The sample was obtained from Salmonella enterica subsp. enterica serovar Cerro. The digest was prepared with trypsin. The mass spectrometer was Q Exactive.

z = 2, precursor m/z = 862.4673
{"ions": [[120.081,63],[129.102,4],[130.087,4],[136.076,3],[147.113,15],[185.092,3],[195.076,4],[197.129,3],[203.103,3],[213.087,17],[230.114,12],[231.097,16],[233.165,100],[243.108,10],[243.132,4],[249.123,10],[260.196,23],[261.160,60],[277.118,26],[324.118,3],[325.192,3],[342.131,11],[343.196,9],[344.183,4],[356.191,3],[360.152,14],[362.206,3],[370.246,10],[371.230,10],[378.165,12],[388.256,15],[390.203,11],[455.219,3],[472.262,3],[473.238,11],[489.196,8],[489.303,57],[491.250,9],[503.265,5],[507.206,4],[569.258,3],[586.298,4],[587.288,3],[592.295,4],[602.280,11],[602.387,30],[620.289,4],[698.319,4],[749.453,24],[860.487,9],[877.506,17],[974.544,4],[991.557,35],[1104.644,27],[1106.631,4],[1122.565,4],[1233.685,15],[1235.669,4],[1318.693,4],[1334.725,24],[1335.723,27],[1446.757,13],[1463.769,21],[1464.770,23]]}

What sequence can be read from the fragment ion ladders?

A precursor at m/z 862.4673 with charge 2+ means a neutral mass of 1722.920 Da.

y fragments, read from the C-terminus, starting with one water and one proton (19.018):
y1 147.113: +128.095 = K
y2 260.196: +113.083 = L/I
y3 388.256: +128.060 = Q
y4 489.303: +101.047 = T
y5 602.387: +113.084 = L/I
y6 749.453: +147.066 = F
y7 877.506: +128.053 = Q
y8 991.557: +114.051 = N
y9 1104.644: +113.087 = L/I
y10 1233.685: +129.041 = E
y11 1334.725: +101.040 = T
y12 1463.769: +129.044 = E
Going from the last y ion to the whole peptide (MH+): 260.16 = a gap consistent with F + L/I

Reading the b ions from the N-terminus, with a proton (1.007) as the start:
b2 261.160: +260.153 = a gap consistent with F + L/I
b3 390.203: +129.043 = E
b4 491.250: +101.047 = T
b5 620.289: +129.039 = E

Together the steps give [260.153 Da]ETELNQFLTQLK, with each open stretch written as its mass. L stands for leucine or isoleucine, which have the same mass.

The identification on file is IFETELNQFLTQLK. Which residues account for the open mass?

IF accounts for the 260.153 gap (calc. 260.152).
Its calculated mass is 1722.919 Da, and the precursor gives 1722.920.

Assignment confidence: 99%
Ions assigned: 120.081 -> immonium F | 129.102 -> y1-H2O | 130.087 -> y1-NH3 | 147.113 -> y1 | 203.103 -> internal-ET-CO | 213.087 -> internal-ET-H2O | 230.114 -> internal-TQ | 231.097 -> internal-ET | 233.165 -> a2 | 243.108 -> internal-NQ | 243.132 -> internal-EL | 249.123 -> internal-FE-CO | 260.196 -> y2 | 261.160 -> b2 | 277.118 -> internal-FE | 343.196 -> internal-LTQ | 344.183 -> internal-TEL | 356.191 -> internal-LNQ | 362.206 -> a3 | 370.246 -> y3-H2O | 371.230 -> y3-NH3 | 378.165 -> internal-FET | 388.256 -> y3 | 390.203 -> b3 | 473.238 -> b4-H2O | 489.303 -> y4 | 491.250 -> b4 | 507.206 -> internal-FETE | 592.295 -> a5 | 602.280 -> b5-H2O | 602.387 -> y5 | 620.289 -> b5 | 749.453 -> y6 | 860.487 -> y7-NH3 | 877.506 -> y7 | 974.544 -> y8-NH3 | 991.557 -> y8 | 1104.644 -> y9 | 1122.565 -> b9 | 1233.685 -> y10 | 1334.725 -> y11 | 1335.723 -> y11+i | 1446.757 -> y12-NH3 | 1463.769 -> y12 | 1464.770 -> y12+i